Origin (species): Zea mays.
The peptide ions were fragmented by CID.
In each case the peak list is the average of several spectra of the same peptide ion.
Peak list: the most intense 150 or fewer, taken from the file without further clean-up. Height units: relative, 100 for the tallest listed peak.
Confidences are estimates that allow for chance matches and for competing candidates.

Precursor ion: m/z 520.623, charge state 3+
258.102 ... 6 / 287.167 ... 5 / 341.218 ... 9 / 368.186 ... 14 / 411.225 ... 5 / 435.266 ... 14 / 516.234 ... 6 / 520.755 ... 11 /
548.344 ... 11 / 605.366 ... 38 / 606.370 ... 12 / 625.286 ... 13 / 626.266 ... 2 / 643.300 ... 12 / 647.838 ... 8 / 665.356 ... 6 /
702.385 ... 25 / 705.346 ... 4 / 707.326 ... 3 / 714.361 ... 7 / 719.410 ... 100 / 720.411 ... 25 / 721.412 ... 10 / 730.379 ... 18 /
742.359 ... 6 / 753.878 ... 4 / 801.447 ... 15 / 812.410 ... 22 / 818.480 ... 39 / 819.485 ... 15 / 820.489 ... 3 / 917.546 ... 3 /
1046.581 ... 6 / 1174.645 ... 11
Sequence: AQSVGAEVVNGLFLR (firm, 99%)
PTMs: none
Bond coverage: 8 of 14
Residues the ladder does not order: A1-V4, G5-A6, F13-R15
Ions assigned: 435.266 [y3], 548.344 [y4], 605.366 [y5], 719.410 [y6], 818.480 [y7], 917.546 [y8], 1046.581 [y9], 1174.645 [y11], 643.300 [b7], 742.359 [b8], 702.385 [y6-NH3], 801.447 [y7-NH3], 368.186 [b4-H2O], 625.286 [b7-H2O], 626.266 [b7-NH3], 714.361 [a8], 258.102 [GAE internal], 606.370 [y5 isotope], 720.411 [y6 isotope], 721.412 [y6 2nd isotope], 819.485 [y7 isotope], 820.489 [y7 2nd isotope]